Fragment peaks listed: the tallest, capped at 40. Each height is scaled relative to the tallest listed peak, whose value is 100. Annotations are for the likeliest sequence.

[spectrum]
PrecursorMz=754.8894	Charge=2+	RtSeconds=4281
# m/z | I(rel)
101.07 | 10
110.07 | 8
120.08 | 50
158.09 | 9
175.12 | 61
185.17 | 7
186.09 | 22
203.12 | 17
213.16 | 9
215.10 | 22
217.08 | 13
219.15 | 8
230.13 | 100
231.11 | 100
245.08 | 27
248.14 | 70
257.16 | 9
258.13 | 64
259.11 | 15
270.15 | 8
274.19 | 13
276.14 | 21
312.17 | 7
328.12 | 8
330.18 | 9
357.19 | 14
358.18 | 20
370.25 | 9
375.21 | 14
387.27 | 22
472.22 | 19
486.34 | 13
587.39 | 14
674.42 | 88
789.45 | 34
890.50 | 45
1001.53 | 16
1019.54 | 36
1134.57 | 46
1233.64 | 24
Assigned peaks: 175.12 is y(1) +R; 274.19 is y(2) +V; 387.27 is y(3) +L; 486.34 is y(4) +V; 587.39 is y(5) +T; 674.42 is y(6) +S; 789.45 is y(7) +D; 890.50 is y(8) +T; 1019.54 is y(9) +E; 1134.57 is y(10) +N[Deamidated]; 1233.64 is y(11) +V; 276.14 is b(2) +QF; 375.21 is b(3) +V; 158.09 is y(1)-17; 257.16 is y(2)-17; 370.25 is y(3)-17; 1001.53 is y(9)-18; 258.13 is b(2)-18; 259.11 is b(2)-17; 357.19 is b(3)-18; 358.18 is b(3)-17; 472.22 is b(4)-18; 101.07 is a(1); 248.14 is a(2); 185.17 is VL-28 internal; 213.16 is VL internal; 215.10 is VN[Deamidated] internal; 217.08 is TD internal; 245.08 is N[Deamidated]E internal; 120.08 is immonium F
Possible identities:
1. QFVN[Deamidated]ETDSTVLVR, probability 0.99
Error: +8.2 ppm; Backbone bonds with an ion: 11 of 12; Measured neutral mass: 1507.764 Da; Residues whose order the peaks leave open: Q1-F2

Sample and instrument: The origin of the sample is Homo sapiens. The study compares the protein composition of extracellular matrices deposited in vitro by human bone marrow-derived mesenchymal stem cells, adipose-derived mesenchymal stem cells and neonatal fibroblasts from different donors. Matrices were analysed by multidimensional fractionation and TMT-based quantitative proteomics, and the response of cells grown on these matrices was compared with tissue culture polystyrene. Experimental condition: material: cell-derived extracellular matrix; method: TMT 7-plex labelling. Precursors were fragmented using HCD.